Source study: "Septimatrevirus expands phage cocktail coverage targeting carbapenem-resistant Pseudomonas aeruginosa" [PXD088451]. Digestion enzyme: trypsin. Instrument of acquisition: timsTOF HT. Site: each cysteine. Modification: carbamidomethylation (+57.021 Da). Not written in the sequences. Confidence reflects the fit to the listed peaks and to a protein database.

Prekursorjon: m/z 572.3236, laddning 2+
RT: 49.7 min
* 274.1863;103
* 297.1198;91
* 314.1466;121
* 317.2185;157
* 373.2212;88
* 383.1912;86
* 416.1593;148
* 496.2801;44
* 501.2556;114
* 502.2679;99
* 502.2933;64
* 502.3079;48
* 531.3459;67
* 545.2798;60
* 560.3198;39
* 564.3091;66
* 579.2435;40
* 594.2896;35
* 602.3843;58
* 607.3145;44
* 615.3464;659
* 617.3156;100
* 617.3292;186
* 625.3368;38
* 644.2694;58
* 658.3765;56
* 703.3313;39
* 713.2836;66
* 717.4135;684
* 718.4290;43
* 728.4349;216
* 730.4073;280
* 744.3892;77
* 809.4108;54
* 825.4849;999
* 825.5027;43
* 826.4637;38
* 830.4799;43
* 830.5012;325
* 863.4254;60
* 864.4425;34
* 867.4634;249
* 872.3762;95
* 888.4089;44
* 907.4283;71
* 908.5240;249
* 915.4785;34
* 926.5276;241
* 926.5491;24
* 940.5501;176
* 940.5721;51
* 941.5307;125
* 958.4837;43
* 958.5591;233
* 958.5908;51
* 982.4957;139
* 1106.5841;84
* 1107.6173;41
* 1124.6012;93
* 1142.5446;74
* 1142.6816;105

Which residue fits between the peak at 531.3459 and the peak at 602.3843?
The gap is 71.0384, which matches alanine (A), residue mass 71.0371.

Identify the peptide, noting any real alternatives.
GQQLN[Deamidated]ATIIGK
Match confidence: firm

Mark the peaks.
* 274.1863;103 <none>
* 297.1198;91 <b3-NH3>
* 314.1466;121 <b3>
* 317.2185;157 <y3>
* 373.2212;88 <none>
* 383.1912;86 <none>
* 416.1593;148 <none>
* 496.2801;44 <none>
* 501.2556;114 <none>
* 502.2679;99 <none>
* 502.2933;64 <none>
* 502.3079;48 <none>
* 531.3459;67 <y5>
* 545.2798;60 <none>
* 560.3198;39 <none>
* 564.3091;66 <none>
* 579.2435;40 <none>
* 594.2896;35 <none>
* 602.3843;58 <y6>
* 607.3145;44 <none>
* 615.3464;659 <none>
* 617.3156;100 <none>
* 617.3292;186 <none>
* 625.3368;38 <none>
* 644.2694;58 <none>
* 658.3765;56 <none>
* 703.3313;39 <none>
* 713.2836;66 <none>
* 717.4135;684 <y7>
* 718.4290;43 <none>
* 728.4349;216 <none>
* 730.4073;280 <none>
* 744.3892;77 <none>
* 809.4108;54 <b8-H2O>
* 825.4849;999 <none>
* 825.5027;43 <none>
* 826.4637;38 <none>
* 830.4799;43 <none>
* 830.5012;325 <y8>
* 863.4254;60 <none>
* 864.4425;34 <none>
* 867.4634;249 <none>
* 872.3762;95 <none>
* 888.4089;44 <none>
* 907.4283;71 <none>
* 908.5240;249 <none>
* 915.4785;34 <none>
* 926.5276;241 <none>
* 926.5491;24 <none>
* 940.5501;176 <y9-H2O>
* 940.5721;51 <none>
* 941.5307;125 <y9-NH3>
* 958.4837;43 <none>
* 958.5591;233 <y9>
* 958.5908;51 <none>
* 982.4957;139 <none>
* 1106.5841;84 <none>
* 1107.6173;41 <none>
* 1124.6012;93 <none>
* 1142.5446;74 <none>
* 1142.6816;105 <none>

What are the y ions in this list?
y3, y5, y6, y7, y8 and y9.